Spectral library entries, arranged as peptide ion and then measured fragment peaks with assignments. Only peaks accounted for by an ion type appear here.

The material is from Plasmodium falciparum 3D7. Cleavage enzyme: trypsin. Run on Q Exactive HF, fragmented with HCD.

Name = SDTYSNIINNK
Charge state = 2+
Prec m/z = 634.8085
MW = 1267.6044
mass | Relative | Ion
129.10 | 67.44 | y1-H2O
136.08 | 100.00 | imm. Y
147.11 | 25.50 | y1
175.07 | 38.71 | a2
203.07 | 89.02 | b2
261.16 | 44.90 | y2
286.10 | 49.53 | b3-H2O
301.19 | 18.00 | y5++
304.11 | 40.73 | b3
358.17 | 31.76 | y3-NH3
375.20 | 79.30 | y3
474.25 | 26.52 | y8-H2O++
488.28 | 50.99 | y4
802.44 | 44.62 | y7
END
Estimated confidence: high, 99%

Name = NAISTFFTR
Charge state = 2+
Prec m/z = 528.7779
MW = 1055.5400
mass | Relative | Ion
86.10 | 100.00 | imm. L/I
87.06 | 11.74 | a1
112.09 | 3.88 | imm. R-NH3
120.08 | 33.62 | imm. F
158.09 | 96.34 | a2
175.12 | 30.35 | y1
186.09 | 61.04 | b2
201.12 | 4.85 | int IS
221.13 | 8.35 | int TF-CO
249.12 | 9.14 | int TF
259.14 | 12.94 | y2-NH3
276.17 | 6.29 | y2
281.16 | 6.52 | b3-H2O
282.14 | 8.44 | b3-NH3
299.17 | 17.55 | b3
318.14 | 15.20 | int STF-H2O
336.15 | 6.79 | int STF
406.21 | 11.20 | y3-NH3
423.23 | 9.74 | y3
570.30 | 13.18 | y4
671.35 | 14.59 | y5
740.37 | 4.89 | y6-H2O
758.38 | 79.79 | y6
871.47 | 26.39 | y7
END
Estimated confidence: high, 99%